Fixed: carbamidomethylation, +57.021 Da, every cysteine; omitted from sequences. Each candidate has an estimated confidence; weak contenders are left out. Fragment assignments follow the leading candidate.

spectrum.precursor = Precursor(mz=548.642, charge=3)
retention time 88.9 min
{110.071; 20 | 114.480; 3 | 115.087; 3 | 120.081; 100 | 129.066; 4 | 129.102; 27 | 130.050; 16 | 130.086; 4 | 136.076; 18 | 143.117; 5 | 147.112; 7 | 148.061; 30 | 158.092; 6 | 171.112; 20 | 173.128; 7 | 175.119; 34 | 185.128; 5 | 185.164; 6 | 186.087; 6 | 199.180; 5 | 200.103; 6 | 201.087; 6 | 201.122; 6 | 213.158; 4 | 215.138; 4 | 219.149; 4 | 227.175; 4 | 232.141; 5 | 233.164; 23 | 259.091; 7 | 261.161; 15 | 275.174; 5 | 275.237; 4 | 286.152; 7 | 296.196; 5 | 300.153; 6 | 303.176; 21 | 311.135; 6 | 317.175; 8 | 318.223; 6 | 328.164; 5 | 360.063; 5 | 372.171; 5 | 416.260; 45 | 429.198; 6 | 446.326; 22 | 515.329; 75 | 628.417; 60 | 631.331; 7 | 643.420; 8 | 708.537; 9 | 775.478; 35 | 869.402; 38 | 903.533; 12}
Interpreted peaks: 175.119 -> y(1), 232.141 -> y(2), 303.176 -> y(3), 416.260 -> y(4), 515.329 -> y(5), 628.417 -> y(6), 775.478 -> y(7), 903.533 -> y(8), 171.112 -> b(2), 300.153 -> b(3), 429.198 -> b(4), 158.092 -> y(1)-NH3, 286.152 -> y(3)-NH3, 143.117 -> a(2), 129.066 -> int AG, 185.128 -> int IA, 185.164 -> int LV-CO, 200.103 -> int AQ, 201.087 -> int AE, 213.158 -> int LV, 233.164 -> int FL-CO, 259.091 -> int EE, 261.161 -> int FL, 120.081 -> Imm-F
Ranking:
  VAEEIAQQFLVLAGR (almost certain, 99%)
PTMs: none; Formula: C74H122N20O22; Calculated monoisotopic mass: 1642.9043 Da; Explained intensity: 63%; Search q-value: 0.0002

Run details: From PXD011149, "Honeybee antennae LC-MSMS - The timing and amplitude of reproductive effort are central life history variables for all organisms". The sample was obtained from Apis mellifera. Proteolysis: trypsin. Recorded on Q Exactive.